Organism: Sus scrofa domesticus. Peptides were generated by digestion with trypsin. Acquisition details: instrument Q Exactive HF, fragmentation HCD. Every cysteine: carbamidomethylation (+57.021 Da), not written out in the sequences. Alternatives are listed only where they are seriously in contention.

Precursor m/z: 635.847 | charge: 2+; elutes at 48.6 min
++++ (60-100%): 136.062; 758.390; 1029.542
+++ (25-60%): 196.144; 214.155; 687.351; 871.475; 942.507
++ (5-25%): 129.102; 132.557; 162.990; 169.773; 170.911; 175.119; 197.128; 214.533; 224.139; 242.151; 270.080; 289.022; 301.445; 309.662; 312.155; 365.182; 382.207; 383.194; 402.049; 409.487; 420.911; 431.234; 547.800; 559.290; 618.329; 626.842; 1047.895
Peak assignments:
y1 +R 175.119
y3 +QQ 431.234
y4 +Q 559.290
y5 +Q 687.351
y6 +A 758.390
y7 +L 871.475
y8 +A 942.507
y9 +S 1029.542
b2 +QL 242.151
b2-H2O 224.139
b3-NH3 312.155
b4-H2O 382.207
b4-NH3 383.194
a2 214.155
parent-H2O++ 626.842
Likeliest peptide: QLSALAQQQQR - 0.99
PTMs: none
Elemental formula: C52H91N19O18
Monoisotopic mass: 1269.6789 Da
Share of listed intensity explained: 58%
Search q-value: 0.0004
Observed mass: 1269.679 Da